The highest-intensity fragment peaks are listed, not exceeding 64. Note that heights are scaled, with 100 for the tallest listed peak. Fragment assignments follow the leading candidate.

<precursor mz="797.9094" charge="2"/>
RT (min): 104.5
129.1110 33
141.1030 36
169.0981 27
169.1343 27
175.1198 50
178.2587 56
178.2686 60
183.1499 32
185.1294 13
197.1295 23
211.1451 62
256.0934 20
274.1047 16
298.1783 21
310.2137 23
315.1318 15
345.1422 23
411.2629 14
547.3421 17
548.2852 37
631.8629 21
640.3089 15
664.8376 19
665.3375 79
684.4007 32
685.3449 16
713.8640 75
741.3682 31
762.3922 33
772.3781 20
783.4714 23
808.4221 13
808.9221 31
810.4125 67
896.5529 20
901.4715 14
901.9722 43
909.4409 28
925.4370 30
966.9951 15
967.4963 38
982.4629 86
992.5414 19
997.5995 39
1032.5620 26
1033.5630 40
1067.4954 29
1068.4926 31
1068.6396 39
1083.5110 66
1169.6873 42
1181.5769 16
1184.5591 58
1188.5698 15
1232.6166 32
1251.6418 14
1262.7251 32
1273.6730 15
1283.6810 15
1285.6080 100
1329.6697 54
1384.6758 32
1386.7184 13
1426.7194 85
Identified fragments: [(175.1198, "y1 +R"), (640.3089, "y6"), (810.4125, "y8 +GL"), (925.4370, "y9 +N[Deamidated]"), (982.4629, "y10 +G"), (1083.5110, "y11 +T"), (1184.5591, "y12 +T"), (1285.6080, "y13 +T"), (1384.6758, "y14 +V"), (741.3682, "y15(2+) +P"), (211.1451, "b2 +LP"), (310.2137, "b3 +V"), (411.2629, "b4 +T"), (183.1499, "a2"), (256.0934, "internal TGN[Deamidated]-18"), (274.1047, "internal TGN[Deamidated]"), (298.1783, "internal PVT")]
Suggested sequence: LPVTTTGN[Deamidated]GLSSYAGR
Probability: 99%
Close rivals: none close
PTMs: deamidation on N8
Formula: C68H111N19O25
Calculated monoisotopic mass: 1593.7999 Da
Explained intensity: 33%
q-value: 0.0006
Precursor neutral mass: 1593.804 Da

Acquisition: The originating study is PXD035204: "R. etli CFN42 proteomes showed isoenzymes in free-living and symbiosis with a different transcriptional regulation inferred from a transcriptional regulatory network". Sample: Rhizobium etli CFN 42. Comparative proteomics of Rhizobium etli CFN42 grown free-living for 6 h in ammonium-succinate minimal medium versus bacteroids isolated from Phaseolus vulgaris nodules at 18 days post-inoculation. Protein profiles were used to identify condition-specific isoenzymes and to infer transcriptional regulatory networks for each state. Sample details: strain: CFN42; material: bacteroids from root nodules; setting: symbiosis with Phaseolus vulgaris; time: 18 days post-inoculation. Protease: trypsin. Data were collected with HCD fragmentation on LTQ.